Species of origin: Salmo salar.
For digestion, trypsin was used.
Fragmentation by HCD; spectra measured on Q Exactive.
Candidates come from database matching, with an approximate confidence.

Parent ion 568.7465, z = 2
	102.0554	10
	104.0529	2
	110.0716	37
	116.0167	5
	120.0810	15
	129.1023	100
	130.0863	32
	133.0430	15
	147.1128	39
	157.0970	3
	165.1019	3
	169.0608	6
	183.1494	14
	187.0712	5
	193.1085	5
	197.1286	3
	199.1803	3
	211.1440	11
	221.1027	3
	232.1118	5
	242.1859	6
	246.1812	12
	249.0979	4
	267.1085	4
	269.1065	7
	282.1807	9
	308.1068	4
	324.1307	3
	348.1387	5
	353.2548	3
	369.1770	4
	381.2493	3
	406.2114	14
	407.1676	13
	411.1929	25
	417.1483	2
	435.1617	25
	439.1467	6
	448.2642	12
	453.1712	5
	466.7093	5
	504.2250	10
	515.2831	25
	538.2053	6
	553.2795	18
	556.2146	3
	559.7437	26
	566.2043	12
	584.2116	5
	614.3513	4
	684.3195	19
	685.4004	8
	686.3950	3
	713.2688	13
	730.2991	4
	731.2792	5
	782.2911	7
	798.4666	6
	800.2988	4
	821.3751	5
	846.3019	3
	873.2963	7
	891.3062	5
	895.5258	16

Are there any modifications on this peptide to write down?
Yes. Present: carbamidomethylation on C7.

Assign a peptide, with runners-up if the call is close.
  EGEHMFC[Carbamidomethyl]VK (confident)

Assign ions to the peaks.
102.06 a1, 104.05 imm M, 110.07 imm H, 120.08 imm F, 129.10 y1-18, 130.09 y1-17, 133.04 imm C(cam), 147.11 y1, 169.06 b2-18, 187.07 b2, 246.18 y2, 249.10 internal EH-18, 267.11 internal EH, 269.11 internal HM, 308.11 internal FC[Carbamidomethyl], 324.13 internal GEH, 406.21 y3, 411.19 y6^2+, 435.16 b4-18, 439.15 internal MFC[Carbamidomethyl], 453.17 b4, 466.71 y7-18^2+, 504.23 y8^2+, 553.28 y4, 556.21 a5, 559.74 prec-18^2+, 566.20 b5-18, 584.21 b5, 684.32 y5, 713.27 b6-18, 731.28 b6, 821.38 y6, 873.30 b7-18, 891.31 b7

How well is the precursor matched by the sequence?
We calculate m/z 568.7468, so the error is -0.5 ppm.

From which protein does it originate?
Complement component C6 (CO6, C0H9G0), residues 895 to 903.